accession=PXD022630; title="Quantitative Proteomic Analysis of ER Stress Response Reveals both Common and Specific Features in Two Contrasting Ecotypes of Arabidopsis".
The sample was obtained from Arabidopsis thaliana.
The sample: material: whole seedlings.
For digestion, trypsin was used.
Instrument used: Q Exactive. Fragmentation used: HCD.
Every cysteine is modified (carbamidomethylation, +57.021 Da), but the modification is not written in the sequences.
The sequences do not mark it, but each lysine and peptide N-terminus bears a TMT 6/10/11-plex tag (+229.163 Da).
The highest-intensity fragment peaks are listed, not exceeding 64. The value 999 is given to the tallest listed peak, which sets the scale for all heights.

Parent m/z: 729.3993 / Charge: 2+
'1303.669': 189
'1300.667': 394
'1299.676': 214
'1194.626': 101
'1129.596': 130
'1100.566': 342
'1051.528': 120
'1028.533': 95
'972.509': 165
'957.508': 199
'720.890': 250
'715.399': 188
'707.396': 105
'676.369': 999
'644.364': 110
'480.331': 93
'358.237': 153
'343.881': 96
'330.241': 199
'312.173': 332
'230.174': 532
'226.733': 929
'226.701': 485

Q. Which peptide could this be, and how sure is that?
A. QGASAAAGNATPGR - confident

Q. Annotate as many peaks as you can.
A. {"230.174": "tag ion", "312.173": "y3-NH3", "330.241": "a1", "358.237": "b1", "644.364": "b5", "715.399": "b6", "720.890": "p-NH3^2", "957.508": "b9", "972.509": "y11", "1028.533": "b10", "1100.566": "y13", "1129.596": "b11"}

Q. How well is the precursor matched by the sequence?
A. That is an error of +17.5 ppm, since the calculated m/z is 729.3865.

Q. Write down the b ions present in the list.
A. b1, b5, b6, b9, b10 and b11.

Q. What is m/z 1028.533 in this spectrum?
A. The ion at m/z 1028.533 is b10, corresponding to the first 10 residues (QGASAAAGNA), charge 1+.

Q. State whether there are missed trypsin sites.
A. No missed cleavages.